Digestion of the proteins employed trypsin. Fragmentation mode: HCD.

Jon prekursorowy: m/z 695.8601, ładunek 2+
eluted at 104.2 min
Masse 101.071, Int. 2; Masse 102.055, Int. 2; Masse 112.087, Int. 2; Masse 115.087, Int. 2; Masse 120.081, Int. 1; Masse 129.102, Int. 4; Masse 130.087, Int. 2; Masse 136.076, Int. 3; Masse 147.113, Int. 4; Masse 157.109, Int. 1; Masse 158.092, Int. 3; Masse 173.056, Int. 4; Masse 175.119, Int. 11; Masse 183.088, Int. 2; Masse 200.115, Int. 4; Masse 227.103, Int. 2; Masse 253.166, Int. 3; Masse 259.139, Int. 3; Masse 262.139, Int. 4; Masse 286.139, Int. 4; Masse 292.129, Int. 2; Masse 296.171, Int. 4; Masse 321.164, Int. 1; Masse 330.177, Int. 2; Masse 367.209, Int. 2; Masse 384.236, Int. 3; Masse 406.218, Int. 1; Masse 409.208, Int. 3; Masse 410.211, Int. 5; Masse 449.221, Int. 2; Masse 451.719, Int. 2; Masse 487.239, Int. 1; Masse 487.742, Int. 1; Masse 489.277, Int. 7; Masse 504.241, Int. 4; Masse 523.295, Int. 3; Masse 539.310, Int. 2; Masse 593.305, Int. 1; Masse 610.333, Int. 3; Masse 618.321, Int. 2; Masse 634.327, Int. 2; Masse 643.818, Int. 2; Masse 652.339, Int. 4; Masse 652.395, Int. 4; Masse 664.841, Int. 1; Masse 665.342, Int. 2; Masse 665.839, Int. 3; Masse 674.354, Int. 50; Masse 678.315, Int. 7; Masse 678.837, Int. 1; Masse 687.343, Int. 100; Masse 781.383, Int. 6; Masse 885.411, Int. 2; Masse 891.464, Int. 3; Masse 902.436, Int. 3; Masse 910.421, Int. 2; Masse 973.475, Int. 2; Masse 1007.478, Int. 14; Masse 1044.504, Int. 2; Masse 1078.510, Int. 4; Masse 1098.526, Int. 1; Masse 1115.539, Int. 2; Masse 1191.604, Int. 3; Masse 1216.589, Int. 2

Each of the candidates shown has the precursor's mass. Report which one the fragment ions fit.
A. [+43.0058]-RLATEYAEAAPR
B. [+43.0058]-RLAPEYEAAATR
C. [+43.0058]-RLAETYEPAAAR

Answer: B

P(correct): 99%
Labelled peaks: immonium E = 102.055, immonium R-NH3 = 112.087, immonium Y = 136.076, y1-H2O = 157.109, y1-NH3 = 158.092, y1 = 175.119, b1 = 200.115, internal PE = 227.103, y2-NH3 = 259.139, b2-NH3 = 296.171, y3-NH3 = 330.177, b3-NH3 = 367.209, b3 = 384.236, b7^2+ = 451.719, b8^2+ = 487.239, b8^2+ iso1 = 487.742, y5 = 489.277, y9^2+ = 504.241, b5-NH3 = 593.305, b5 = 610.333, y6 = 618.321, prec-NH3^2+ = 687.343, y7 = 781.383, b7-NH3 = 885.411, b7 = 902.436, y8 = 910.421, b8 = 973.475, y9 = 1007.478, b9 = 1044.504, y10 = 1078.510, b10-NH3 = 1098.526, b10 = 1115.539, y11 = 1191.604, b11 = 1216.589